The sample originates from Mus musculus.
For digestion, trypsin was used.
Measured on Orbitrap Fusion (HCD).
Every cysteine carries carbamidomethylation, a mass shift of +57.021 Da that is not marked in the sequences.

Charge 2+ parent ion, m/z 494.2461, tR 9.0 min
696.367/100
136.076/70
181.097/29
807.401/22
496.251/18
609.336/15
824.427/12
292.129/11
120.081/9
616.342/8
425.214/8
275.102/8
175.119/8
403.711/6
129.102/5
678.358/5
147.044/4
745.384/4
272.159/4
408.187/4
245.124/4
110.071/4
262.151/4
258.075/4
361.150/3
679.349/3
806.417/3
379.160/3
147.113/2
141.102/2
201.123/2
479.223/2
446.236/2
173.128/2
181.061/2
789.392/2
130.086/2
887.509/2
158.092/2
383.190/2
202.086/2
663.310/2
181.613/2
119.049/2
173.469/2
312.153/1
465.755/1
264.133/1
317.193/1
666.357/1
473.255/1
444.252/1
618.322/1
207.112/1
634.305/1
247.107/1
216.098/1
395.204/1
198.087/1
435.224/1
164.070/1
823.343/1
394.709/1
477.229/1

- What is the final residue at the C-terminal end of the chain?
  It is arginine (R).

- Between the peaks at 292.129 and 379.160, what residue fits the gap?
  Gap 87.031: serine (S), residue mass 87.032.

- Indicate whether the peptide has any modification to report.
  Nope.

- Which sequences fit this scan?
  YQSLAYSR
Est. probability: 0.99

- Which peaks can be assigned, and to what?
  imm(Y) at 136.076, y1-17 at 158.092, internal SL-28 at 173.128, y1 at 175.119, internal QS-18 at 198.087, internal SL at 201.123, internal QS at 216.098, y2-17 at 245.124, y2 at 262.151, a2 at 264.133, internal SLA at 272.159, b2-17 at 275.102, b2 at 292.129, b3-18 at 361.150, b3 at 379.160, y7-18^2 at 403.711, y3-17 at 408.187, y3 at 425.214, internal SLAY at 435.224, y4-17 at 479.223, y4 at 496.251, y5 at 609.336, y6-18 at 678.358, y6 at 696.367, y7-18 at 806.417, y7-17 at 807.401, y7 at 824.427

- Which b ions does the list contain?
  b2 and b3.